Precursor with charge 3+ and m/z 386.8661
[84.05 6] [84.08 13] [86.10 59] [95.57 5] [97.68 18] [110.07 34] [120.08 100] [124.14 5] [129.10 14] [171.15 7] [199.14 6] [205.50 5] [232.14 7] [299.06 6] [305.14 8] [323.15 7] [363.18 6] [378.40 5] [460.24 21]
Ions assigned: y2 +GR = 232.14; y3 +M = 363.18; y4 +P = 460.24; GQH internal = 323.15; imm. Q-17 = 84.05; imm. K-17 = 84.08; imm. H = 110.07; imm. F = 120.08
Peptide: FGQHTKPMGR
Assignment confidence: strong, 90%
Modified residues: none
Formula: C50H79N17O13S
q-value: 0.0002
Species: Leishmania tarentolae

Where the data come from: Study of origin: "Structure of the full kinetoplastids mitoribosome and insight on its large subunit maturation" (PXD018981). Organisms in this study: Leishmania tarentolae and Trypanosoma cruzi cruzi. The protein sample was treated with trypsin for digestion. Note that the data were acquired on Q Exactive with HCD fragmentation.